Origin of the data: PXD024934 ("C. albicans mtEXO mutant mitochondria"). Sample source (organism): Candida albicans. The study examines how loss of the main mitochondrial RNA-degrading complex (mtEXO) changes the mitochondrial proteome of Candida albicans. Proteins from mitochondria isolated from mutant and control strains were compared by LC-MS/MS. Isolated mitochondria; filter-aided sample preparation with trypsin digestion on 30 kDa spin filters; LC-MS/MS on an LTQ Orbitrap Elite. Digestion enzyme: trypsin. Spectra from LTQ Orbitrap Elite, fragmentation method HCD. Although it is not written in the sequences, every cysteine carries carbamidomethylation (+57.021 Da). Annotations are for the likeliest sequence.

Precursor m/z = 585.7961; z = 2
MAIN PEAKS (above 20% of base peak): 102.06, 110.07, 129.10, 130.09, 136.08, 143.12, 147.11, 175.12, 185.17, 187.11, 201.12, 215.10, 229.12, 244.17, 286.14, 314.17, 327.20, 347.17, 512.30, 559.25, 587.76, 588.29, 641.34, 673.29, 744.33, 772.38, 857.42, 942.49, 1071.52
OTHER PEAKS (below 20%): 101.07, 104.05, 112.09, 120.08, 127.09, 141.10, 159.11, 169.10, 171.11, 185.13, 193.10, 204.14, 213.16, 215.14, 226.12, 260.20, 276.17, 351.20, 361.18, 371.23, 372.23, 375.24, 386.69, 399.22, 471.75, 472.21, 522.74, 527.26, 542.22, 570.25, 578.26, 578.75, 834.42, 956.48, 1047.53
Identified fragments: 175.12 y1 +R, 347.17 y3 +GD, 559.25 y5 +PD, 673.29 y6 +N, 744.33 y7 +A, 857.42 y8 +I, 956.48 y9 +V, 215.10 b2 +VD, 314.17 b3 +V, 542.22 y5-NH3, 187.11 a2, 112.09 R-NH3 immonium
Peptide call: VDVIANPDGDR - 99%
PTMs: none
Theoretical neutral mass: 1169.5677 Da
Matched intensity: 31%
Protein: Ssz1p (SSZ1, Q5A678)
Organism: Candida albicans
Precursor neutral mass: 1169.578 Da
Residues whose order the peaks leave open: V1-D2, P7-D8, G9-D10
Likely also present: VEGIMEHVTR [z=2] - 229.12 b2, 276.17 y2, 286.14 b3, 375.24 y3, 399.22 b4, 512.30 y4, 641.34 y5, 772.38 y6, 942.49 y8, 1071.52 y9